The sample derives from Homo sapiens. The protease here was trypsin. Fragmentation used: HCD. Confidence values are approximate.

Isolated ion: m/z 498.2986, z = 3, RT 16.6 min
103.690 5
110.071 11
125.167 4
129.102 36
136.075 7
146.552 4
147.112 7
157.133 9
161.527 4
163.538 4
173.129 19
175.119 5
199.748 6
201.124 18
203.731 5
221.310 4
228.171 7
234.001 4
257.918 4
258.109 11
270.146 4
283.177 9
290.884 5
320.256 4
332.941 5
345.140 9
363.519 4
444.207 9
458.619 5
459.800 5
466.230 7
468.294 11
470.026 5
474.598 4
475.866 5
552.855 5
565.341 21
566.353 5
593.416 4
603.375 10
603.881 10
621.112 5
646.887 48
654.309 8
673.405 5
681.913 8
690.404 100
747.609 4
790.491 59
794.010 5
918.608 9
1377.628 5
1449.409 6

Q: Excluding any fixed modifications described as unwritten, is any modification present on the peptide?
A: Nope.

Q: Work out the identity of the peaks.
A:
175.119 y1+
468.294 y4+
565.341 y5+
283.177 y5++
790.491 y7+
459.800 y8++
552.855 y10++
603.375 y11++
646.887 y12++
690.404 y13++
201.124 b2+
270.146 b3-H2O+
173.129 a2+
228.171 internal VK
603.881 y11++ M+1

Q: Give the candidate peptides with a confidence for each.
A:
- ISSTSVKPKPPPVR - very strong, 99%

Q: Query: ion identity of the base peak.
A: m/z 690.404 = y13++; the last 13 residues (SSTSVKPKPPPVR), charge 2+.

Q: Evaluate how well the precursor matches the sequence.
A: Computed m/z 498.2997, giving -2.2 ppm error.